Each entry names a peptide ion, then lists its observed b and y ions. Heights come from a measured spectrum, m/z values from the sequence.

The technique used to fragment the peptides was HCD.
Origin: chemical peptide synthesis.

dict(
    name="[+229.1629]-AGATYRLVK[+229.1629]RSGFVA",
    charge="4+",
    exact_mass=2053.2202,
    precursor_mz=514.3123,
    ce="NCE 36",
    masses=np.array([120.0811, 189.1234, 301.2073, 358.2288, 425.2426, 429.2659, 454.6241, 473.6343, 481.7847, 497.3058, 508.9786, 525.6680, 530.3136, 531.3189, 542.6611, 546.8400, 573.6859, 585.3474, 603.3820, 622.7087, 693.3769, 877.5174]),
    heights=np.array([100, 38, 9, 24, 38, 53, 6, 15, 12, 71, 21, 3, 59, 21, 3, 32, 6, 26, 74, 15, 6, 9]),
    ann=["Imm-F", "y2", "b1", "b2", "b6 2+", "b3", "y10 3+", "b9 3+", "b7 2+", "y7 2+", "y11 3+", "b10 3+", "b4", "b8 2+", "y12 3+", "y8 2+", "b12 3+", "y14 3+", "y9 2+", "b13 3+", "b5", "y14 2+"]
)

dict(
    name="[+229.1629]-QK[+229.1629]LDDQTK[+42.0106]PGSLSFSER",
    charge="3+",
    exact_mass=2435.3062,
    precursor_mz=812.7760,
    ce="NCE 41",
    masses=np.array([120.0811, 175.1190, 304.1616, 358.2288, 391.1936, 414.7890, 472.3025, 490.2458, 529.8160, 593.8452, 625.2940, 644.3691, 729.4219, 738.3781, 825.4101, 828.5707, 882.4316, 943.5977, 979.4843, 1058.6246, 1131.6045, 1149.5898, 1186.6832, 1250.6376, 1287.7308, 1378.6962, 1457.8364, 1493.7230, 1608.7500]),
    heights=np.array([8, 44, 5, 22, 7, 5, 44, 4, 100, 24, 14, 9, 11, 7, 8, 4, 19, 7, 78, 18, 4, 8, 7, 4, 5, 8, 1, 4, 2]),
    ann=["Imm-F", "y1", "y2", "b1", "y3", "b3 2+", "b4 2+", "y9 2+", "b5 2+", "b6 2+", "y5", "b7 2+", "b8 2+", "y6", "y7", "b3", "y8", "b4", "y9", "b5", "b16 2+", "y10", "b6", "y11", "b7", "y12", "b8", "y13", "y14"]
)

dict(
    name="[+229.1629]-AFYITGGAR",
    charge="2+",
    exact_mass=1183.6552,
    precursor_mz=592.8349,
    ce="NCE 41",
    masses=np.array([175.1190, 246.1561, 301.2073, 303.1775, 360.1990, 448.2757, 461.2467, 574.3307, 611.3391, 724.4232, 737.3940, 825.4708, 882.4922, 884.4625, 939.5137]),
    heights=np.array([73, 5, 61, 6, 16, 70, 19, 15, 100, 29, 18, 9, 8, 22, 11]),
    ann=["y1", "y2", "b1", "y3", "y4", "b2", "y5", "y6", "b3", "b4", "y7", "b5", "b6", "y8", "b7"]
)